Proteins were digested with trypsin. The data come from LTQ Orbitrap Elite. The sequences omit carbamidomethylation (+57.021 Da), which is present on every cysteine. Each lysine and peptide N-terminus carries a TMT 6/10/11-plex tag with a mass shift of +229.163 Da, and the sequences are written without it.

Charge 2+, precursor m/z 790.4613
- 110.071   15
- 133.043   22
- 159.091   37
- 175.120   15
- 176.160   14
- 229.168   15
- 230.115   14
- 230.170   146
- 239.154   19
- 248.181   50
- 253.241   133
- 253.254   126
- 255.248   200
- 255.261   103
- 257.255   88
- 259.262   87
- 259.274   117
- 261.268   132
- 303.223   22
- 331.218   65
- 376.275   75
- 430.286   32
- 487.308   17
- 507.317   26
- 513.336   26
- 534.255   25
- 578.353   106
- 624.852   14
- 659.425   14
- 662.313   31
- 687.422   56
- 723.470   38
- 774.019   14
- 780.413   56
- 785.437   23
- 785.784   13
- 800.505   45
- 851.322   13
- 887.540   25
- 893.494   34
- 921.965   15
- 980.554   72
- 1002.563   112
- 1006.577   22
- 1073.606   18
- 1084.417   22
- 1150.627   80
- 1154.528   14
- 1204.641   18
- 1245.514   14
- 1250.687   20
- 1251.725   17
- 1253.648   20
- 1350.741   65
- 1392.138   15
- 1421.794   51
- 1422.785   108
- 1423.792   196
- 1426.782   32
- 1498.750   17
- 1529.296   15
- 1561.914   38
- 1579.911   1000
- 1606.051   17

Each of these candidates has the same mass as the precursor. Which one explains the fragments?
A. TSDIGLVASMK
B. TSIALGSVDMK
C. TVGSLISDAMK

Answer: C, TVGSLISDAMK. Ion types: b and y; matched: 5 for A, 5 for B and 16 for C.

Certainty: 99%
Marked peaks: {"376.275": "y1", "507.317": "y2", "578.353": "y3", "780.413": "y5", "893.494": "y6", "1006.577": "y7", "1150.627": "y9", "331.218": "b1", "430.286": "b2", "487.308": "b3", "687.422": "b5", "800.505": "b6", "887.540": "b7", "1002.563": "b8", "1073.606": "b9", "1204.641": "b10", "303.223": "a1", "659.425": "a5", "1579.911": "precursor", "230.170": "intact tag"}